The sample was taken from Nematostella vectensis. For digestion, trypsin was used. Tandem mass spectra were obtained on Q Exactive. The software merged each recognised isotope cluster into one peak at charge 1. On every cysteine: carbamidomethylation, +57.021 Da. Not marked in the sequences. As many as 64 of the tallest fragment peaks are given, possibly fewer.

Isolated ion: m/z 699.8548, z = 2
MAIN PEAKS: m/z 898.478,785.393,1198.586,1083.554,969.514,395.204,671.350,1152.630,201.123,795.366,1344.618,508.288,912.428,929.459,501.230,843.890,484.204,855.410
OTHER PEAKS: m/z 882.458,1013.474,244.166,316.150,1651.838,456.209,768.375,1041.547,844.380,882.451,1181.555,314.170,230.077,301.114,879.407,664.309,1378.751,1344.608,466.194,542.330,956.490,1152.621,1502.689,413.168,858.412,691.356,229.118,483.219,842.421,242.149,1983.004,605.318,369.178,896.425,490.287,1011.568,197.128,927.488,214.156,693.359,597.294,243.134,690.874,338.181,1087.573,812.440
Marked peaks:
- y2, 338.181
- y3, 395.204
- y4, 508.288
- y5, 671.350
- y6, 785.393
- y7, 898.478
- y8, 969.514
- y9, 1083.554
- y10, 1198.586
- b2, 201.123
- b3, 316.150
- b5, 501.230
- y10-NH3, 1181.555
- b4-NH3, 413.168
- b5-H2O, 483.219
- b5-NH3, 484.204
- int LD, 229.118
- int DN, 230.077
- int DNA, 301.114
Interpretation: SLDNALNYLGYR
Match probability: 0.99
Mods: none
Elemental formula: C62H95N17O20
Mass error: +0.8 ppm
Backbone bonds with an ion: 9 of 11
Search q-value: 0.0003
Organism: Nematostella vectensis